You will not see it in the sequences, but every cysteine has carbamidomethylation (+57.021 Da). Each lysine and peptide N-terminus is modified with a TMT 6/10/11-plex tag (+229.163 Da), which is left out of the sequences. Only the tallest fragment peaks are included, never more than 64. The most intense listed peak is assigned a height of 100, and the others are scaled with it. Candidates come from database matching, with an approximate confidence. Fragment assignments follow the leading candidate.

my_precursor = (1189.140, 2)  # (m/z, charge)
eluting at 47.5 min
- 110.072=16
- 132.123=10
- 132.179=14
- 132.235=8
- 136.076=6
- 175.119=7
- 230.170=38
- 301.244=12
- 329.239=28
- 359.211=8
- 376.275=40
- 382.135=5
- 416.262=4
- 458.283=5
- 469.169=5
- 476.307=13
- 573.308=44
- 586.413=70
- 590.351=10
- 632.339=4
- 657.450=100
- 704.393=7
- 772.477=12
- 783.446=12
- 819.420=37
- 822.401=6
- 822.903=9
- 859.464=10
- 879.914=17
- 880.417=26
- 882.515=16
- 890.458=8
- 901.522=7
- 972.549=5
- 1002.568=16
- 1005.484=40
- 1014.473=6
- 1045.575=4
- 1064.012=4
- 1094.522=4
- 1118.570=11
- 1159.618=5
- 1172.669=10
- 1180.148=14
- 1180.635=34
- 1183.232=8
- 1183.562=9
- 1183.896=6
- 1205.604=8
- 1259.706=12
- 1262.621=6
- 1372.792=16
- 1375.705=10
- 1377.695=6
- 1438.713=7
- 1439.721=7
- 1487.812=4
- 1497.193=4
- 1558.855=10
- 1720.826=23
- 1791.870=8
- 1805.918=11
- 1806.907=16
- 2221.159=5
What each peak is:
y1 +K: 376.275
y3 +PL: 586.413
y4 +A: 657.450
y5 +D: 772.477
y6 +E: 901.522
y7 +T: 1002.568
y9 +GI: 1172.669
y10 +S: 1259.706
y11 +L: 1372.792
y12 +D: 1487.812
y13 +A: 1558.855
b1 +V: 329.239
b2 +F: 476.307
b3 +N: 590.351
b4 +N: 704.393
b5 +D: 819.420
b6 +A: 890.458
b7 +D: 1005.484
b8 +L: 1118.570
b9 +S: 1205.604
b10 +G: 1262.621
b11 +I: 1375.705
b14 +TED: 1720.826
b15 +A: 1791.870
a1: 301.244
cleaved tag: 230.170
Rank 1: VFNNDADLSGITEDAPLK
P(correct): 99%
Modifications: only the fixed ones | Intensity explained: 59% | Bonds covered: 16 of 17 | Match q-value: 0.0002 | Protein match: Alpha-1-antiproteinase (Serpina1, P17475) | Position in protein: 329-346
Further peaks fit a co-eluting peptide: EVDPLVYNMSHEDPGNVSYSEIGGLSEQIR (3+, m/z 1188.58): y1 175.119, y3 416.262, b2 458.283, b3 573.308, y5 632.339, b5 783.446, y8 859.464, b6 882.515, y9 972.549, b7 1045.575, b8 1159.618, b10 1377.695, y13 1438.713

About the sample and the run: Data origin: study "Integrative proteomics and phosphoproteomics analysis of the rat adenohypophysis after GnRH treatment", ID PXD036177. Sample organism: Rattus norvegicus. Sample details: material: adenohypophysis; multiplexed conditions: negative control and GnRH (gonadorelin) treated. Proteins were digested with trypsin. Acquisition details: instrument Q Exactive HF, fragmentation HCD.